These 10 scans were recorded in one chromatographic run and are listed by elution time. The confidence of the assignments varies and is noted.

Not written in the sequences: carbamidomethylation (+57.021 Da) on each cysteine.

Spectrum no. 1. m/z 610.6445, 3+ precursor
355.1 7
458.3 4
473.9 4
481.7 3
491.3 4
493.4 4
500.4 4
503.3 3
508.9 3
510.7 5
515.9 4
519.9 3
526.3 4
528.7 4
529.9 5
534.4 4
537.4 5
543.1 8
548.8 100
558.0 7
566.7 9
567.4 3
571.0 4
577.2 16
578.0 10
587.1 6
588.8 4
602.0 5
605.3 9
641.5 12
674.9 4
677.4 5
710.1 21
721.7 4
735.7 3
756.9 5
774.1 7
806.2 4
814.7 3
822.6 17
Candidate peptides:
1. ADPQHKPHRQMLSER | 90%
Calculated monoisotopic mass: 1828.9115 Da | Backbone bonds with an ion: 5 of 14 | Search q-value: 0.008 | Precursor neutral mass: 1828.912 Da | Residues whose order the peaks leave open: A1-D2, P3-Q4, H8-R15
Peaks accounted for: 528.7 y8^2 | 577.2 y9^2 | 641.5 y10^2 | 710.1 y11^2 | 822.6 y13^2 | 774.1 b7 | 548.8 y13^3 or b5

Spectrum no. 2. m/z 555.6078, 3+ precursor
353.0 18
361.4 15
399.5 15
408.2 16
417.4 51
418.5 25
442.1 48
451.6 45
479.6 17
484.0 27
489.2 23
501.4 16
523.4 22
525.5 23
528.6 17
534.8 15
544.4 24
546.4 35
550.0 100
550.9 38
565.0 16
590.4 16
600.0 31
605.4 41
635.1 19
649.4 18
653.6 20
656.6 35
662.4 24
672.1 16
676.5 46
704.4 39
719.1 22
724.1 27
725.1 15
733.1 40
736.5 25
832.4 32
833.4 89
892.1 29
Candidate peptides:
1. TARNFNQPMCKAAR | 90%
Calculated monoisotopic mass: 1663.8035 Da | Backbone bonds with an ion: 5 of 13 | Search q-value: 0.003 | Precursor neutral mass: 1663.802 Da | Residues whose order the peaks leave open: T1-F5, C10-R14
Peaks accounted for: 605.4 y5 | 736.5 y6 | 833.4 y7 | 417.4 y7^2 | 590.4 b5 | 704.4 b6 | 353.0 b6^2 | 832.4 b7 | 550.0 parent-H2O^3

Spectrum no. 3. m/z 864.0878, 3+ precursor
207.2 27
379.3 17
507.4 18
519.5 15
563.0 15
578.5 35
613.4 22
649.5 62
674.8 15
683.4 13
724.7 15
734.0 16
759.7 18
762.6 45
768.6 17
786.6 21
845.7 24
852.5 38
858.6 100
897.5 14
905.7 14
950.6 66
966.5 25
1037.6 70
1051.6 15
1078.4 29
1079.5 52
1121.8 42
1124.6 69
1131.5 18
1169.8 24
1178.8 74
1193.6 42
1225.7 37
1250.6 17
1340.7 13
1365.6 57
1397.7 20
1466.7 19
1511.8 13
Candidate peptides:
1. SFNSGSRETLNGDTSSSTLAAKGFR | 99%
Calculated monoisotopic mass: 2589.2419 Da | Backbone bonds with an ion: 16 of 24 | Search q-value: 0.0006 | Precursor neutral mass: 2589.242 Da | Residues whose order the peaks leave open: S1-F2, G5-T9, S17-T18, G23-R25
Peaks accounted for: 379.3 y3 | 507.4 y4 | 578.5 y5 | 649.5 y6 | 762.6 y7 | 950.6 y9 | 1037.6 y10 | 519.5 y10^2 | 1124.6 y11 | 563.0 y11^2 | 1225.7 y12 | 613.4 y12^2 | 1340.7 y13 | 1397.7 y14 | 1511.8 y15 | 1078.4 y21^2 | 1121.8 y22^2 | 1178.8 y23^2 | 966.5 b9 | 1079.5 b10 | 1193.6 b11 | 1250.6 b12 | 1365.6 b13 | 683.4 b13^2 | 1466.7 b14 | 734.0 b14^2 | 1169.8 y23-H2O^2 | 768.6 b15-H2O^2 | 207.2 a2 | 1051.6 a10 | 674.8 b13-H2O^2 or b13-NH3^2

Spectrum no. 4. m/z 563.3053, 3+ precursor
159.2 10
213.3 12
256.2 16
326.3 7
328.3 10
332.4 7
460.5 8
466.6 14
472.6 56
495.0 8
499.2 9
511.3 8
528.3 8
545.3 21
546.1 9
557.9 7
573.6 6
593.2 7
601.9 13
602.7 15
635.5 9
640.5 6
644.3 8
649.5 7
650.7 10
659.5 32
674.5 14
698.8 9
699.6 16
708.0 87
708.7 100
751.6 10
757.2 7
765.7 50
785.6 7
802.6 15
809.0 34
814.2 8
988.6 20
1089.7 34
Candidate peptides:
1. ASDPDITWQTLKGKK | 99%
Calculated monoisotopic mass: 1686.8941 Da | Backbone bonds with an ion: 12 of 14 | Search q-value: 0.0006 | Precursor neutral mass: 1686.894 Da | Residues whose order the peaks leave open: G13-K15
Peaks accounted for: 332.4 y3 | 460.5 y4 | 573.6 y5 | 674.5 y6 | 802.6 y7 | 988.6 y8 | 495.0 y8^2 | 1089.7 y9 | 545.3 y9^2 | 601.9 y10^2 | 659.5 y11^2 | 708.0 y12^2 | 472.6 y12^3 | 765.7 y13^2 | 809.0 y14^2 | 785.6 y7-NH3 | 256.2 b3-H2O

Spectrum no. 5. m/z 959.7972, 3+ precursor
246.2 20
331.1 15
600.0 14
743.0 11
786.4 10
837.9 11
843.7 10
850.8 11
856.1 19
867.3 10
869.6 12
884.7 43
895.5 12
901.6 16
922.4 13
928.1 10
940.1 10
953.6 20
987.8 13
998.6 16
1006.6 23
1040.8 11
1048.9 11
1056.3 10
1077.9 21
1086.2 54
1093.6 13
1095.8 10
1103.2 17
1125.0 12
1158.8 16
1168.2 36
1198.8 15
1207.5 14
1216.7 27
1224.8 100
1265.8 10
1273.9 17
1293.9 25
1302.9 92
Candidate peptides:
1. CIGVNYCNEGPEGNDIRKTNVAQIR | 90%
Calculated monoisotopic mass: 2876.3658 Da | Backbone bonds with an ion: 9 of 24 | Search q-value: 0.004 | Precursor neutral mass: 2876.370 Da | Residues whose order the peaks leave open: C1-I2, N5-Y6, N8-E9, P11-E12, G13-D15, I16-R25
Peaks accounted for: 1198.8 y10 | 600.0 y10^2 | 743.0 y13^2 | 856.1 y15^2 | 884.7 y16^2 | 1086.2 y19^2 | 1224.8 y21^2 | 1273.9 y22^2 | 1302.9 y23^2 | 331.1 b3 | 867.3 b7 | 940.1 y17-H2O^2 | 1158.8 y20-H2O^2 | 1293.9 y23-H2O^2 | 246.2 a2

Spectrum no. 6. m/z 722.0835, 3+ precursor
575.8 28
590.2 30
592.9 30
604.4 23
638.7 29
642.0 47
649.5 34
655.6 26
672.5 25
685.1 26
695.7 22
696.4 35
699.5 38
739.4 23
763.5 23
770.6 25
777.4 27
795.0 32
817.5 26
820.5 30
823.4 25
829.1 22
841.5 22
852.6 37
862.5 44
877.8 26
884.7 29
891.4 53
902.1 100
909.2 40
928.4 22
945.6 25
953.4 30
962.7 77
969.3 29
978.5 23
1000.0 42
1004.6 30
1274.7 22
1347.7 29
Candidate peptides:
1. KLPGPAVNLSEIQNVKSELK | 90%
Calculated monoisotopic mass: 2163.2263 Da | Backbone bonds with an ion: 8 of 19 | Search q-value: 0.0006 | Precursor neutral mass: 2163.229 Da | Residues whose order the peaks leave open: K1-L2, P3-N8, S10-I12, N14-V15, K16-S17, L19-K20
Peaks accounted for: 604.4 y5 | 817.5 y7 | 945.6 y8 | 1274.7 y11 | 642.0 y18^3 | 777.4 b8 | 1347.7 b13 | 592.9 b17^3 | 953.4 b18^2 | 928.4 y8-NH3

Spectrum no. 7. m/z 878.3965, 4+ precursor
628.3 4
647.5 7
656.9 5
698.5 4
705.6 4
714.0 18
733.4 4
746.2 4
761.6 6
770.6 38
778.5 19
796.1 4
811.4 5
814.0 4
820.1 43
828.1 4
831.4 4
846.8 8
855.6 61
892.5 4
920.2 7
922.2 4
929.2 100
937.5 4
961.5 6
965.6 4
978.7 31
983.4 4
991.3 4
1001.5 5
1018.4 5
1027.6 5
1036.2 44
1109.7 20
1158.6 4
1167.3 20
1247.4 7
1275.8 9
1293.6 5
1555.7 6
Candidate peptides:
1. IKASEGM(+15.99)NNGCDFDVFAVINNNTPEEHRCR | 99%
Calculated monoisotopic mass: 3509.5511 Da | Backbone bonds with an ion: 15 of 29 | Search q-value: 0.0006 | Precursor neutral mass: 3509.557 Da | Residues whose order the peaks leave open: I1-M7, N21-T23, P24-E26, H27-R30
Peaks accounted for: 628.3 y4 | 983.4 y7 | 656.9 y10^2 | 714.0 y11^2 | 770.6 y12^2 | 820.1 y13^2 | 855.6 y14^2 | 929.2 y15^2 | 978.7 y16^2 | 1036.2 y17^2 | 1109.7 y18^2 | 1167.3 y19^2 | 1247.4 y20^2 | 1275.8 y21^2 | 733.4 b7 | 961.5 b9 | 1018.4 b10 | 1293.6 b12 | 647.5 b12^2 | 1555.7 b14 | 828.1 b15^2 | 965.6 y7-H2O | 1001.5 b10-NH3 | 892.5 b16-H2O^2 | 778.5 b14^2 or y19^3

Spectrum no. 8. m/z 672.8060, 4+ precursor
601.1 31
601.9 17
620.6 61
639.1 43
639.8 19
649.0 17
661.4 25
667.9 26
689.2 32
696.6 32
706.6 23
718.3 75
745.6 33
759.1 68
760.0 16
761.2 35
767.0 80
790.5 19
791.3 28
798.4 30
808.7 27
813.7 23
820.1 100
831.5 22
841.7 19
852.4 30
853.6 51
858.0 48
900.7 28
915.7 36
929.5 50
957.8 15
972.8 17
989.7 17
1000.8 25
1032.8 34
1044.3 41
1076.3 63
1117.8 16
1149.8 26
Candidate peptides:
1. MTSAFSSM(+15.99)DGHEDGRELDFSALLR | 80%
2. M(+15.99)TSAFSSMDGHEDGRELDFSALLR | 10%
The peaks do not settle the modification site.
Precursor neutral mass: 2687.195 Da
Peaks accounted for (best match): 639.1 y11^2 | 696.6 y12^2 | 761.2 y13^2 | 858.0 y15^2 | 915.7 y16^2 | 1032.8 y18^2 | 1076.3 y19^2 | 1149.8 y20^2 | 767.0 y20^3 | 790.5 y21^3 | 706.6 b13^2 or y6 | 813.7 b15^2 or y22-H2O^3

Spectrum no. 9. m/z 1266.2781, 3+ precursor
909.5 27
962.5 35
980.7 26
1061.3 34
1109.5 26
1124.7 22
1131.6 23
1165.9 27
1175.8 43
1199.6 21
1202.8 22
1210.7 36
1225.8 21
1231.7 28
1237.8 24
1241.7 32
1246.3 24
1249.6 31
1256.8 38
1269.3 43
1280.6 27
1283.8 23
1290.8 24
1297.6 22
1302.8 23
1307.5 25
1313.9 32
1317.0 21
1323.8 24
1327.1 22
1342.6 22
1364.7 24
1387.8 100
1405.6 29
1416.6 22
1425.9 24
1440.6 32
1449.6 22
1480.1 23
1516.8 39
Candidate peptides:
1. NVQAEEM(+15.99)VEFSSGLKGMSLNLEPDNVGVVVFGNDR | 85%
2. NVQAEEMVEFSSGLKGM(+15.99)SLNLEPDNVGVVVFGNDR | 5%
The peaks do not settle the modification site.
Calculated monoisotopic mass: 3795.8084 Da | Backbone bonds with an ion: 7 of 34 | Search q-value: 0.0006 | Precursor neutral mass: 3795.812 Da | Residues whose order the peaks leave open: N1-V8, E9-S11, S12-L21, N25-V26, G27-R35
Peaks accounted for (best match): 962.5 y9 | 1175.8 y11 | 1290.8 y12 | 1387.8 y13 | 1516.8 y14 | 1440.6 y27^2 | 1280.6 b11 | 1302.8 y25^2 or b24-H2O^2

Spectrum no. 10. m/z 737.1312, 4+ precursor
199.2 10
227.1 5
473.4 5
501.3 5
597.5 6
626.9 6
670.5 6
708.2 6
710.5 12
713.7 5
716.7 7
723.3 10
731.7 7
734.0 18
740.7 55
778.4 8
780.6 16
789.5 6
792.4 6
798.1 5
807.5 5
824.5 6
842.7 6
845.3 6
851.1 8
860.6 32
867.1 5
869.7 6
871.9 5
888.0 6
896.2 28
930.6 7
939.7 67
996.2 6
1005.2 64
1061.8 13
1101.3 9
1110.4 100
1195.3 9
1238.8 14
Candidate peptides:
1. ILNESGLPIMSACDLEDAARKAVASVSK | 99%
Calculated monoisotopic mass: 2944.4998 Da | Backbone bonds with an ion: 13 of 27 | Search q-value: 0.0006 | Precursor neutral mass: 2944.496 Da | Residues whose order the peaks leave open: N3-E4, L15-R20, K21-K28
Peaks accounted for: 789.5 y8 | 723.3 y14^2 | 780.6 y15^2 | 860.6 y16^2 | 896.2 y17^2 | 939.7 y18^2 | 626.9 y18^3 | 1005.2 y19^2 | 670.5 y19^3 | 1061.8 y20^2 | 708.2 y20^3 | 1110.4 y21^2 | 740.7 y21^3 | 778.4 y22^3 | 1195.3 y23^2 | 1238.8 y24^2 | 227.1 b2 | 824.5 b8 | 996.2 y19-H2O^2 | 1101.3 y21-H2O^2 | 710.5 b7-NH3 | 807.5 b8-NH3 | 199.2 a2

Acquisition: The biological material was derived from Pogona vitticeps. Proteolytic enzyme: trypsin. The experiment used Orbitrap Fusion Lumos as its mass spectrometer. Low-resolution MS/MS; allow 0.5 m/z on fragment masses.